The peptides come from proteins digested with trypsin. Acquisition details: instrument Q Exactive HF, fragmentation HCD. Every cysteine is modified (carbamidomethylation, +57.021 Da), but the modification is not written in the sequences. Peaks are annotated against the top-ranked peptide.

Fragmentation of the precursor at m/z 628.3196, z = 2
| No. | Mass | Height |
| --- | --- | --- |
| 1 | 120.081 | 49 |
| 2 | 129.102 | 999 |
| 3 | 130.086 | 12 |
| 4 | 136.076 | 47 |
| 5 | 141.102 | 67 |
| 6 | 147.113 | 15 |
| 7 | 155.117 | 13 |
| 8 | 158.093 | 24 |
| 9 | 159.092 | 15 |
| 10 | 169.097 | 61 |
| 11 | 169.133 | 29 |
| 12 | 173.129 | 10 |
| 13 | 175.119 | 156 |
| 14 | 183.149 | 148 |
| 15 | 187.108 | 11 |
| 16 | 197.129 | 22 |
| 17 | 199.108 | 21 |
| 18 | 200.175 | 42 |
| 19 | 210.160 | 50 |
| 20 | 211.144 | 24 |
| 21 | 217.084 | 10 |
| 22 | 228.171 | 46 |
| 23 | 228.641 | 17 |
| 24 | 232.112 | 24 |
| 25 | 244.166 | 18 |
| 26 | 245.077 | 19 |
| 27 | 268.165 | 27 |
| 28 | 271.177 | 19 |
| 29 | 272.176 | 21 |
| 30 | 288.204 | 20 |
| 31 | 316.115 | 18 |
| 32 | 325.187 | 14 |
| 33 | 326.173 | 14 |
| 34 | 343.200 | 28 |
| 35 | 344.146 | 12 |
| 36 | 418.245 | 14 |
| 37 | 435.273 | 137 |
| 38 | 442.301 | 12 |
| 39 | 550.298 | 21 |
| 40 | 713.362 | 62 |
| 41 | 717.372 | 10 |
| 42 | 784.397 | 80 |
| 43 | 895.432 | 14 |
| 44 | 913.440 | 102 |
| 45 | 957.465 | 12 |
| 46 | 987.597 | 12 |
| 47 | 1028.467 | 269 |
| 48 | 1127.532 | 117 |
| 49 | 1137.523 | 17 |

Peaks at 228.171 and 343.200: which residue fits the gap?
Gap: 115.029 | Match: aspartate (D) | Residue mass: 115.027

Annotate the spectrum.
y1 +R (175.119) | y2 +L (288.204) | y3 +F (435.273) | y4 +D (550.298) | y5 +Y (713.362) | y6 +A (784.397) | y7 +E (913.440) | y8 +D (1028.467) | y9 +V (1127.532) | b2 +KV (228.171) | b3 +D (343.200) | y1-NH3 (158.093) | y2-NH3 (271.177) | y3-NH3 (418.245) | y7-H2O (895.432) | b2-H2O (210.160) | b2-NH3 (211.144) | b3-H2O (325.187) | b3-NH3 (326.173) | a2 (200.175) | internal-DE-CO (217.084) | internal-DE (245.077) | internal-DEA (316.115) | internal-VDE (344.146) | F immonium (120.081) | Y immonium (136.076)

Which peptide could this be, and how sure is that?
  KVDEAYDFLR [high]

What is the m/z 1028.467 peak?
m/z 1028.467 corresponds to y8, i.e. the last 8 residues (DEAYDFLR), charge 1+.

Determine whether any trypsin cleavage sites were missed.
Uncut after K1; total 1.

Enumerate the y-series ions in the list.
y1, y2, y3, y4, y5, y6, y7, y8 and y9.

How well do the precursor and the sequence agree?
Calculation gives m/z 628.3195, hence an error of +0.2 ppm.